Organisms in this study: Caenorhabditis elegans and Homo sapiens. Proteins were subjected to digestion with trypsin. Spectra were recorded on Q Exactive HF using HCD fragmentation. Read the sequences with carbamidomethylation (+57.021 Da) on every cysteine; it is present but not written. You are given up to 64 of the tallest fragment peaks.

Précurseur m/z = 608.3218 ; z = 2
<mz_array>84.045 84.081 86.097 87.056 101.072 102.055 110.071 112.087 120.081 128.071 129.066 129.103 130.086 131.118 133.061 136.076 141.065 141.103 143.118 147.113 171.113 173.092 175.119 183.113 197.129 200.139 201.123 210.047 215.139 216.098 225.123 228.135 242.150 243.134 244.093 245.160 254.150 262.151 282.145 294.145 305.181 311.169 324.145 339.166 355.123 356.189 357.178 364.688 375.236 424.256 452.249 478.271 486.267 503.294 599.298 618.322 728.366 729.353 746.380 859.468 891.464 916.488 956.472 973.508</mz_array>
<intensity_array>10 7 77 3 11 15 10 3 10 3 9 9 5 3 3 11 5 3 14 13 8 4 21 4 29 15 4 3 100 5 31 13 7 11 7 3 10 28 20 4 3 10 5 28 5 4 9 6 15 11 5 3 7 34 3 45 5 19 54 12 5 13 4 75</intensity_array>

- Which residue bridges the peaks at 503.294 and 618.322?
  Measured gap 115.028 versus residue mass 115.027: a match to aspartate (D).

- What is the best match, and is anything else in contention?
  {"ELGGLQDQLSR": "99%"}

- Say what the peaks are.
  {"a2": 215.14, "imm L/I": 86.10, "y9": 973.51, "y6": 746.38, "y5": 618.32, "y4": 503.29, "b2-H2O": 225.12, "y2": 262.15, "b4-H2O": 339.17, "y1": 175.12, "b3-H2O": 282.15, "y6-NH3": 729.35, "a1": 102.06, "y3": 375.24, "internal LG-CO": 143.12, "internal LGG": 228.14, "y8": 916.49, "y7": 859.47, "b2": 243.13, "imm Q": 101.07, "imm E-H2O": 84.05, "b4": 357.18, "internal LG": 171.11, "internal LQ": 242.15, "internal QD": 244.09, "y4-NH3": 486.27, "y6-H2O^2+": 364.69, "y6-H2O": 728.37, "b5-H2O": 452.25, "internal QD-CO": 216.10, "internal LS-H2O": 183.11, "internal LS": 201.12, "imm R-NH3": 112.09}

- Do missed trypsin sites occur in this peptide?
  Zero.

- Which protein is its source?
  FAM161 homolog famh-136 (famh-136, P30629, Caenorhabditis elegans), residues 75 to 85.